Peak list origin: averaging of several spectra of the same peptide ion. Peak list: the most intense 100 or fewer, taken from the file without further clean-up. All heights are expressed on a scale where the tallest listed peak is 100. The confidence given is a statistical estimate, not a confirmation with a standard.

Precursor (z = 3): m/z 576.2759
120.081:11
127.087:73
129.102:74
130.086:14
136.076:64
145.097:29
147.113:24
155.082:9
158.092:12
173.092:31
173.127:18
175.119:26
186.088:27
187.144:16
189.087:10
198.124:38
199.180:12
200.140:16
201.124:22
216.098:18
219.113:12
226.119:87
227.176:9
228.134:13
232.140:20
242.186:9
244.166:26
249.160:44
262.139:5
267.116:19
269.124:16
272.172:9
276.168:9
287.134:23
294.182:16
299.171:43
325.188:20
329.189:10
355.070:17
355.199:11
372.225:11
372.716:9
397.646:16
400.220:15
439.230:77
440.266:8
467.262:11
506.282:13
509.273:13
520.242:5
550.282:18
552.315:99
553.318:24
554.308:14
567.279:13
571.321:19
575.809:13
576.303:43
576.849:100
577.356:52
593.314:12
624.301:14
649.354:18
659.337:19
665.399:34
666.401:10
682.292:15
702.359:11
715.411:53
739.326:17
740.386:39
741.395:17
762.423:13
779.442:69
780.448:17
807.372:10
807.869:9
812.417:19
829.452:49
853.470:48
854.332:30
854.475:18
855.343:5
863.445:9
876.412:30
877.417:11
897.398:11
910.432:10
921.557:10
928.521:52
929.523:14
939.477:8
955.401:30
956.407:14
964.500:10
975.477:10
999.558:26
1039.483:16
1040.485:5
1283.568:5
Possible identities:
1. LSDKSQLTDDDSQFK, probability 0.90
PTMs: none
Elemental formula: C72H115N19O30
Calculated monoisotopic mass: 1725.8057 Da
Explained intensity: 14%
Protein's organism: Escherichia coli
Ions assigned:
mz,ion
120.081,Imm-F
129.102,y1-H2O
130.086,y1-NH3
147.113,y1
173.127,a2
201.124,b2
276.168,y2-H2O
294.182,y2
509.273,y4
624.301,y5
659.337,b6
739.326,y6
807.372,y14^2
807.869,y14^2 13C
955.401,y8
956.407,y8 13C
1283.568,y11

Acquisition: Material from Escherichia coli was analysed. The technique used to fragment the peptides was HCD.